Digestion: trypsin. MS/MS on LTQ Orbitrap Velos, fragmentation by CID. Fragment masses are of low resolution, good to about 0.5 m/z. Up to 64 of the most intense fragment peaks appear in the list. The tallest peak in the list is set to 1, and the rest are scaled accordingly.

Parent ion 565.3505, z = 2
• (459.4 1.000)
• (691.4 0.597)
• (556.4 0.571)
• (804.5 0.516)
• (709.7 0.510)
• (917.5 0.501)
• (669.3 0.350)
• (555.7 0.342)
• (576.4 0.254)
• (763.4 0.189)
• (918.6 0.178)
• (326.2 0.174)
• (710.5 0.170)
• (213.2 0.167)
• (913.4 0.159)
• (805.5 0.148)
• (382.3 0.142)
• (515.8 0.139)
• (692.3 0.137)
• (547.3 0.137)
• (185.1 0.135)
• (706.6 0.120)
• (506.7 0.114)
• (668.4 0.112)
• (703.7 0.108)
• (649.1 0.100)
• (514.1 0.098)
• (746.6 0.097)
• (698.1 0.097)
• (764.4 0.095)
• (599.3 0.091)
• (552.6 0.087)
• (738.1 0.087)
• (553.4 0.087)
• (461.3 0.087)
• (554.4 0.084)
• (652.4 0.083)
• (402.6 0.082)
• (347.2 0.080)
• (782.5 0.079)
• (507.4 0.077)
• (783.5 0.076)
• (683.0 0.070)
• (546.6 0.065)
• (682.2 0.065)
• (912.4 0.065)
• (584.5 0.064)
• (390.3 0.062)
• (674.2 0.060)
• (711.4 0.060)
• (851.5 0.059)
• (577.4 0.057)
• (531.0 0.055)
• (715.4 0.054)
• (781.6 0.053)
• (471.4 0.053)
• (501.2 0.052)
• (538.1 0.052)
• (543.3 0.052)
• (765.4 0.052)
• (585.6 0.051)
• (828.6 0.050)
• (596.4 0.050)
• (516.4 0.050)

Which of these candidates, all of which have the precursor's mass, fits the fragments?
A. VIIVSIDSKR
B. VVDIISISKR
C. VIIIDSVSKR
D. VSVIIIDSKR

C
Matched b and y fragment ions: 8 for A, 3 for B, 11 for C and 2 for D.

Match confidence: 0.99
Peaks accounted for:
* 390.3 = y(3)
* 576.4 = y(5)
* 691.4 = y(6)
* 804.5 = y(7)
* 917.5 = y(8)
* 459.4 = y(8)^2
* 515.8 = y(9)^2
* 213.2 = b(2)
* 326.2 = b(3)
* 471.4 = y(4)-H2O
* 185.1 = a(2)
* 556.4 = parent-H2O^2
* 577.4 = y(5) iso1
* 692.3 = y(6) iso1
* 805.5 = y(7) iso1
* 918.6 = y(8) iso1